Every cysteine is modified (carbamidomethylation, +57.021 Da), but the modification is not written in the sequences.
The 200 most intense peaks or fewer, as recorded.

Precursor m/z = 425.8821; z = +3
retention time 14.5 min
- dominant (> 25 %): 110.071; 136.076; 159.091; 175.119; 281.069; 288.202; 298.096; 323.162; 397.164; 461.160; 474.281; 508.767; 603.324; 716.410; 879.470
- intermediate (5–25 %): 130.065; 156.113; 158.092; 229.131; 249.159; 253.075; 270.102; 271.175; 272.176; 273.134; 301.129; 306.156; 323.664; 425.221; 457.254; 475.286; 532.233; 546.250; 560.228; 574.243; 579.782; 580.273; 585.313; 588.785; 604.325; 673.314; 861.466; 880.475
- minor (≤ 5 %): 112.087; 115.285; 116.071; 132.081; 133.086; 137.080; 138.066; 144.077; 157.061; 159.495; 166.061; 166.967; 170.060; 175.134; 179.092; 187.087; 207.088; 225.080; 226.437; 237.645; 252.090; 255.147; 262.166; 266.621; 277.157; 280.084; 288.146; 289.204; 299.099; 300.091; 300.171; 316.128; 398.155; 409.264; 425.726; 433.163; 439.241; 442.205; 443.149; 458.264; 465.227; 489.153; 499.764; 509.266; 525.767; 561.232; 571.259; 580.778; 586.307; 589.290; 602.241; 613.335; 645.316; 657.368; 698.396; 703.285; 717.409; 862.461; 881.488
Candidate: VCHYLEWIR
Probability: 99%
PTMs: only the fixed ones
Share of listed intensity explained: 80%
Bond coverage: 8 of 8
From protein: Kallikrein-15 (KLK15, Q9H2R5)
Residues: 242-250
Species: Homo sapiens
Neutral mass: 1274.624 Da
Order taken from the database: none
Fragment matches: 110.071 = immonium H; 112.087 = immonium R-NH3; 136.076 = immonium Y; 137.080 = immonium Y+i; 158.092 = y1-NH3; 159.091 = immonium W; 175.119 = y1; 229.131 = y3-NH3²⁺; 237.645 = y3²⁺; 249.159 = int. YL-CO; 270.102 = int. CH-CO; 271.175 = y2-NH3; 272.176 = int. WI-CO; 273.134 = int. HY-CO; 277.157 = int. YL; 288.202 = y2; 289.204 = y2+i; 298.096 = int. CH; 299.099 = int. CH+i; 300.171 = int. WI; 301.129 = int. HY; 316.128 = int. EW; 397.164 = b3; 457.254 = y3-NH3; 461.160 = int. CHY; 474.281 = y3; 475.286 = y3+i; 499.764 = y7-H2O²⁺; 508.767 = y7²⁺; 509.266 = y7²⁺+i; 532.233 = a4; 560.228 = b4; 561.232 = b4+i; 574.243 = int. CHYL; 579.782 = y8-H2O²⁺; 580.273 = y8-NH3²⁺; 580.778 = y8-NH3²⁺+i; 585.313 = y4-H2O; 588.785 = y8²⁺; 589.290 = y8²⁺+i; 603.324 = y4; 604.325 = y4+i; 645.316 = a5; 673.314 = b5; 698.396 = y5-H2O; 716.410 = y5; 717.409 = y5+i; 861.466 = y6-H2O; 879.470 = y6; 880.475 = y6+i

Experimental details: Source species: Homo sapiens. Development of a multiplex selected reaction monitoring assay for 15 human tissue kallikreins using synthetic heavy-labeled peptides. Performance was tested on several mass spectrometers and on seminal plasma, sweat and cervico-vaginal fluid. Enzyme: trypsin. Spectra were acquired by HCD fragmentation.